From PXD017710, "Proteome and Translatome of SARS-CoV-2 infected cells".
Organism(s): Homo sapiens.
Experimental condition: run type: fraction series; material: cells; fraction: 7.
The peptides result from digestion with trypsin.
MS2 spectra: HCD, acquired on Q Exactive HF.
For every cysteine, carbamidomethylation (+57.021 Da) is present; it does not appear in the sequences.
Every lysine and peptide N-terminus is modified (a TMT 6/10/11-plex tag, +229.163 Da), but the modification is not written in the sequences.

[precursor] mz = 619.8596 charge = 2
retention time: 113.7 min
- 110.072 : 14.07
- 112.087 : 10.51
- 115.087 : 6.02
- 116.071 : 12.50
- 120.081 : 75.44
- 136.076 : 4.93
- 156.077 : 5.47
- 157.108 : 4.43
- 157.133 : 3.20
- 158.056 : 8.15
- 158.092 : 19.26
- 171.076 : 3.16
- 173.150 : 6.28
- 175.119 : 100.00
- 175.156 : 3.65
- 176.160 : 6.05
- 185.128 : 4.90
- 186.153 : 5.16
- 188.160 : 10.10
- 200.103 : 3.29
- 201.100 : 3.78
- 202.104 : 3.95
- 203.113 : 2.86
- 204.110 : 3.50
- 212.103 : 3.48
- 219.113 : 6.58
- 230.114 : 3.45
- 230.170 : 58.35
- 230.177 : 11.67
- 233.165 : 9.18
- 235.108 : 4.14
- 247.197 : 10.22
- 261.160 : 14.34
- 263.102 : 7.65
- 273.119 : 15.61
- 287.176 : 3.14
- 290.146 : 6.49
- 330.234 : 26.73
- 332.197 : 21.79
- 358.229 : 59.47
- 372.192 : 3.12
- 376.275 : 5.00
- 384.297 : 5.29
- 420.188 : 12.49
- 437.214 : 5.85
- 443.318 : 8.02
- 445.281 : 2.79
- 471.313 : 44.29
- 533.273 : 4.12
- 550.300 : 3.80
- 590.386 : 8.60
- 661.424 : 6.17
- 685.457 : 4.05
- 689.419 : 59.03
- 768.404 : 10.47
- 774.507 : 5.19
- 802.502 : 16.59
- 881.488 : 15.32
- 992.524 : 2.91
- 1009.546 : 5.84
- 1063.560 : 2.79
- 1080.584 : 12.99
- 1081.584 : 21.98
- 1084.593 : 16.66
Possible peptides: {"QLFALFDR": "near certain"}
Monoisotopic mass: 1237.7022 Da; Bond coverage: 6 of 7; Observed mass: 1237.705 Da; Stretches of unproven order: F3-A4
Annotation: 175.119 = y1, 290.146 = y2, 437.214 = y3, 550.300 = y4, 768.404 = y6, 881.488 = y7, 358.229 = b1, 471.313 = b2, 689.419 = b4, 802.502 = b5, 157.108 = y1-H2O, 158.092 = y1-NH3, 273.119 = y2-NH3, 420.188 = y3-NH3, 533.273 = y4-NH3, 330.234 = a1, 443.318 = a2, 590.386 = a3, 661.424 = a4, 774.507 = a5, 157.133 = AL-CO internal, 185.128 = AL internal, 219.113 = FA internal, 233.165 = LF-CO internal, 235.108 = FD-CO internal, 261.160 = LF internal, 263.102 = FD internal, 332.197 = LFA internal, 445.281 = LFAL internal, 112.087 = imm(R-NH3), 120.081 = imm(F), 230.170 = intact tag